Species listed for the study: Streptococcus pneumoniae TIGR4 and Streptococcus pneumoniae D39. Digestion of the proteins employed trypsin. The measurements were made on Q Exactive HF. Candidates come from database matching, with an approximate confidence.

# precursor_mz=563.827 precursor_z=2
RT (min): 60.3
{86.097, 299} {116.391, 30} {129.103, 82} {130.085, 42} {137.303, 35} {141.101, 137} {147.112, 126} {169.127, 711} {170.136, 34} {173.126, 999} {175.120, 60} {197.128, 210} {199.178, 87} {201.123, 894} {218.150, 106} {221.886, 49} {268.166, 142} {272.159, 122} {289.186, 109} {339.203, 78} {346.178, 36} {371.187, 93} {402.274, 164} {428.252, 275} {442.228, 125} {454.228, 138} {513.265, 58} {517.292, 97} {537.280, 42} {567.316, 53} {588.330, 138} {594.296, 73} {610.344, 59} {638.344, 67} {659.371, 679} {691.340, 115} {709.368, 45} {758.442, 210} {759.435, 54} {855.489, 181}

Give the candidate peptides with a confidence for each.
* SLAPVAADLAAK 99%

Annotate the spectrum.
86.097 → imm L/I
129.103 → y_1-H2O
130.085 → y_1-NH3
147.112 → y_1
173.126 → a_2
197.128 → PV internal
201.123 → b_2
218.150 → y_2
268.166 → APV internal
272.159 → b_3
289.186 → y_3
339.203 → APVA internal
402.274 → y_4
428.252 → y_9++
454.228 → PVAAD internal
517.292 → y_5
588.330 → y_6
610.344 → b_7
659.371 → y_7
758.442 → y_8
855.489 → y_9

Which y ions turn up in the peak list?
y1, y2, y3, y4, y5, y6, y7, y8 and y9.

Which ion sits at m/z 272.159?
m/z 272.159 represents b_3, namely the first 3 residues (SLA), charge 1+.

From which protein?
Phosphoglycerate kinase (pgk, Q04LZ5, Streptococcus pneumoniae), residues 73 to 84.